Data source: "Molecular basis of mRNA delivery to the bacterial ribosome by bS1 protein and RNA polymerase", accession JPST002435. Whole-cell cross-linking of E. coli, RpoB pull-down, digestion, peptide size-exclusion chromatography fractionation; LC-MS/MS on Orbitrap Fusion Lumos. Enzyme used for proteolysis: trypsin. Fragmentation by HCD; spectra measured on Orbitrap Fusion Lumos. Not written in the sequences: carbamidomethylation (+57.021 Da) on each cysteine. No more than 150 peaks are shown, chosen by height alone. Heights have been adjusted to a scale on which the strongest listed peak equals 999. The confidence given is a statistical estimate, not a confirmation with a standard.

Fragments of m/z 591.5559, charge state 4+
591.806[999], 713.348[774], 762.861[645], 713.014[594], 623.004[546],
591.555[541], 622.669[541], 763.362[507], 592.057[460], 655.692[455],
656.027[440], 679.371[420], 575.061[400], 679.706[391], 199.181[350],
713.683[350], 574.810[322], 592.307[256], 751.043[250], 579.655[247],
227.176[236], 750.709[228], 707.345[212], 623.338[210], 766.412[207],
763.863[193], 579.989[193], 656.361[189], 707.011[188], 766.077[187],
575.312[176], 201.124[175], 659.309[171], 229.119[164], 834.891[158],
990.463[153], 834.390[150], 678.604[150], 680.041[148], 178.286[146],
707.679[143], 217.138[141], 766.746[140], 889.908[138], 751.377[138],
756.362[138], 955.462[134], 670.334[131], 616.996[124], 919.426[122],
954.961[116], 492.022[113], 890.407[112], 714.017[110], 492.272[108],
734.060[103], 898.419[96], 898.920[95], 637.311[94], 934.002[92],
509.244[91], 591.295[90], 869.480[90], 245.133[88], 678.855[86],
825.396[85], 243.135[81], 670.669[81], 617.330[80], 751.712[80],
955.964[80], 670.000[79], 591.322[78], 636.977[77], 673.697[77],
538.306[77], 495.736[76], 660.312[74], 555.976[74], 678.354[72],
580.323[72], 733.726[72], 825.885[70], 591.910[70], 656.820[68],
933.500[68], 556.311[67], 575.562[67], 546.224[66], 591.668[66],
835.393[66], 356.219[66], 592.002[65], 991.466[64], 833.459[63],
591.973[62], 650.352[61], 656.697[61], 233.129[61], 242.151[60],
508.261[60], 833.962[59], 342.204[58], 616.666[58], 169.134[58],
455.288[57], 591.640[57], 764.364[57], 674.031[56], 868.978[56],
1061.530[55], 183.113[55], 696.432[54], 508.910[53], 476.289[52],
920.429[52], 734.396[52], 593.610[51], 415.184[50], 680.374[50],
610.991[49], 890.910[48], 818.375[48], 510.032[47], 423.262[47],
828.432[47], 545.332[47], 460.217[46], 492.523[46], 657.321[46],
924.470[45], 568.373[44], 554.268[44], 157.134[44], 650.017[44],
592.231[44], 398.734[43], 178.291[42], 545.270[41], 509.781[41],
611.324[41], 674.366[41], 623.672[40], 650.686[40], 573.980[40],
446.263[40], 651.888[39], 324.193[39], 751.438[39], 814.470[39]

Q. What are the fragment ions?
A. y3 = 423.262; y7 = 825.396; y8 = 924.470; y9 = 1061.530; y11^2 = 656.820; y13^2 = 762.861; y13^3 = 508.910; y14^2 = 834.390; y15^2 = 898.419; y16^2 = 954.961; y16^3 = 636.977; y17^3 = 670.000; y18^3 = 713.014; y19^3 = 750.709; b2 = 227.176; b3 = 356.219; b4 = 455.288; b5 = 568.373; b6 = 696.432; y15-NH3^2 = 889.908; a2 = 199.181; parent^4 = 591.555; int. LEV-H2O = 324.193; int. LEV = 342.204; y13^3 iso1 = 509.244; parent^4 iso1 = 591.806; y16^3 iso1 = 637.311; y11^2 iso1 = 657.321; y17^3 iso1 = 670.334; y17^3 iso2 = 670.669; y18^3 iso1 = 713.348; y18^3 iso2 = 713.683; y18^3 iso3 = 714.017; y19^3 iso1 = 751.043; y19^3 iso2 = 751.377; y19^3 iso3 = 751.712; y13^2 iso1 = 763.362; y13^2 iso2 = 763.863; y13^2 iso3 = 764.364; y14^2 iso1 = 834.891; y14^2 iso2 = 835.393; y15-NH3^2 iso1 = 890.407; y15-NH3^2 iso2 = 890.910; y15^2 iso1 = 898.920; y16^2 iso1 = 955.462; y16^2 iso2 = 955.964

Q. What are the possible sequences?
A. ILEVLQE(+14.02)PDNHHVSAEDLYK
Probability correct: 0.90